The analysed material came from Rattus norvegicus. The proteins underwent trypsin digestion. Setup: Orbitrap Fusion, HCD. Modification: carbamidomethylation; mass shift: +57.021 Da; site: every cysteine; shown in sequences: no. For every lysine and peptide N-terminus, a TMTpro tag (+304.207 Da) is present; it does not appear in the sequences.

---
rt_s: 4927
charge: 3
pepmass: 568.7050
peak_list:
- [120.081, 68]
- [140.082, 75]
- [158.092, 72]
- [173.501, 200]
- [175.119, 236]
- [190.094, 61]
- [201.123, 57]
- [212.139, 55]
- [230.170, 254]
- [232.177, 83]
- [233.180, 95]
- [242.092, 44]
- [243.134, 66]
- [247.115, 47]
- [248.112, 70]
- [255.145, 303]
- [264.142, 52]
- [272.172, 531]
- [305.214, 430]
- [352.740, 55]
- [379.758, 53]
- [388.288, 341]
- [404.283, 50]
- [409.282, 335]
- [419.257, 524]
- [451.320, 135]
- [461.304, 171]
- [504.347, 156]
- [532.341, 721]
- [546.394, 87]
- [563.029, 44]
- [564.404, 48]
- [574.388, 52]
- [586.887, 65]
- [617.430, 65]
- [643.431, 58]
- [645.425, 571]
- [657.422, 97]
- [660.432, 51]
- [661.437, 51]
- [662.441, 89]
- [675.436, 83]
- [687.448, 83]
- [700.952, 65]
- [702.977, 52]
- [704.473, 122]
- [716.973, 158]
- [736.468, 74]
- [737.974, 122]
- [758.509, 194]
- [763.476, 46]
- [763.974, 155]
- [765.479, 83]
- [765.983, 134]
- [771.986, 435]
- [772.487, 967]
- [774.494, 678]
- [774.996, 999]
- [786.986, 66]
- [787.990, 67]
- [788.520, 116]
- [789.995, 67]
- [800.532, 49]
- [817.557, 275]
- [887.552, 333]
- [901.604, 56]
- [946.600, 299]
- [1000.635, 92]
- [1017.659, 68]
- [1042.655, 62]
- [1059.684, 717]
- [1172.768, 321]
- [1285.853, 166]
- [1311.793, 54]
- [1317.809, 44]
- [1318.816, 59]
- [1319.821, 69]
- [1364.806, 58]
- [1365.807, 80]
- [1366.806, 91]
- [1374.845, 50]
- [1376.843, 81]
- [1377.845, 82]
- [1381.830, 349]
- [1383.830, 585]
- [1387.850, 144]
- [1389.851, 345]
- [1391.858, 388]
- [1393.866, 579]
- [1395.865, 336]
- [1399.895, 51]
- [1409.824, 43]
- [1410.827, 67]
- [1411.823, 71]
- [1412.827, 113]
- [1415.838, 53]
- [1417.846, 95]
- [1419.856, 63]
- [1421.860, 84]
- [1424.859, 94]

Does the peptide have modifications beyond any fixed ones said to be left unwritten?
No modifications to list.

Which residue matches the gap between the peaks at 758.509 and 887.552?
Measured gap 129.043 versus residue mass 129.043: a match to glutamate (E).

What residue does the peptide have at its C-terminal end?
It is arginine (R).

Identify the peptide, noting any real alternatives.
1. NLILELKPR, firm, 99%

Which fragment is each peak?
y1-17 158.09, y1 175.12, y2-17 255.15, y2 272.17, whole tag 305.21, y3^2 352.74, y4^2 409.28, b1 419.26, a2 504.35, b2 532.34, precursor-17^3 563.03, y7^2 586.89, a3 617.43, y8^2 643.43, b3 645.43, ELK-18 internal 657.42, ELK internal 675.44, y3-17 687.45, y3 704.47, b7^2 716.97, b4 758.51, ELKP internal 772.49, LELK internal 788.52, y4-17 800.53, y4 817.56, b5 887.55, y5 946.60, b6 1000.64, y6-17 1042.66, y6 1059.68, y7 1172.77, y8 1285.85

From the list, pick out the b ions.
b1, b2, b3, b4, b5, b6 and b7.

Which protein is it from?
Unconventional myosin-Va (Myo5a, Q9QYF3), residues 1463 to 1471.

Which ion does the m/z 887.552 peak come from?
The peak at m/z 887.552 belongs to b5, i.e. the first 5 residues (NLILE), charge 1+.

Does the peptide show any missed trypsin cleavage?
None.